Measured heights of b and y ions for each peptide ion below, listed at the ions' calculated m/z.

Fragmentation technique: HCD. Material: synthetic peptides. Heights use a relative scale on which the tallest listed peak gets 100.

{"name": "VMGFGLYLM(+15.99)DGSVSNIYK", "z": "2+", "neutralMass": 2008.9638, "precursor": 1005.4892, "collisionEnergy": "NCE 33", "peaks": [[147.113,29,"y_1"],[231.116,55,"b_2"],[288.138,85,"b_3"],[310.176,85,"y_2"],[423.260,21,"y_3"],[435.206,2,"b_4"],[492.228,10,"b_5"],[537.303,32,"y_4"],[565.263,8,"y_10^2"],[605.312,21,"b_6"],[621.805,10,"y_11^2"],[624.335,100,"y_5"],[703.337,4,"y_12^2"],[723.404,25,"y_6"],[768.375,10,"b_7"],[810.436,19,"y_7"],[867.457,85,"y_8"],[881.459,7,"b_8"],[982.484,81,"y_9"],[1129.519,78,"y_10"],[1242.604,80,"y_11"],[1405.667,49,"y_12"],[1518.751,7,"y_13"],[1575.772,13,"y_14"]]}

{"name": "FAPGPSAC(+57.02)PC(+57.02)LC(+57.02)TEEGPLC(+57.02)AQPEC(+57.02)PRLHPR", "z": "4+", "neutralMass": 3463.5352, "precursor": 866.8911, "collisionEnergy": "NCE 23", "peaks": [[175.119,2,"y_1"],[219.113,7,"b_2"],[272.172,5,"y_2"],[373.187,3,"b_4"],[577.624,47,"y_14^3"],[581.301,25,"y_9^2"],[596.631,30,"y_15^3"],[628.309,31,"b_7"],[639.645,7,"y_16^3"],[645.330,11,"y_10^2"],[680.849,24,"y_11^2"],[682.660,5,"y_17^3"],[716.342,10,"y_18^3"],[760.864,40,"y_12^2"],[788.340,36,"b_8"],[817.406,10,"y_13^2"],[865.932,94,"y_14^2"],[893.075,27,"y_22^3"],[894.443,100,"y_15^2"],[946.418,7,"y_23^3"],[958.965,50,"y_16^2"],[1023.486,20,"y_17^2"],[1031.459,5,"y_26^3"],[1045.423,10,"b_10"],[1074.010,23,"y_18^2"],[1082.817,7,"y_28^3"],[1154.025,16,"y_19^2"],[1158.507,14,"b_11"],[1210.567,5,"y_20^2"],[1318.538,4,"b_12"]]}

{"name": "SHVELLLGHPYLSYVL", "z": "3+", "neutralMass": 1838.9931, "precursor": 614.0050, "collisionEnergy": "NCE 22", "peaks": [[132.102,91,"y_1"],[225.098,8,"b_2"],[231.170,26,"y_2"],[324.167,7,"b_3"],[453.209,3,"b_4"],[566.293,4,"b_5"],[623.833,4,"b_11^2"],[679.377,9,"b_6"],[680.375,37,"b_12^2"],[723.891,99,"b_13^2"],[805.422,100,"b_14^2"],[849.483,2,"b_8"],[854.956,69,"b_15^2"],[986.542,7,"b_9"],[1446.774,9,"b_13"],[1609.837,6,"b_14"]]}

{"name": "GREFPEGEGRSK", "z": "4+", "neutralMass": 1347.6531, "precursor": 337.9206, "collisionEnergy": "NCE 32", "peaks": [[147.113,48,"y_1"],[214.130,61,"b_2"],[224.137,13,"y_4^2"],[234.145,13,"y_2"],[287.147,6,"y_8^3"],[317.169,20,"y_6^2"],[343.172,100,"b_3"],[447.267,55,"y_4"],[490.241,74,"b_4"],[576.310,12,"y_5"],[633.331,46,"y_6"],[762.374,37,"y_7"]]}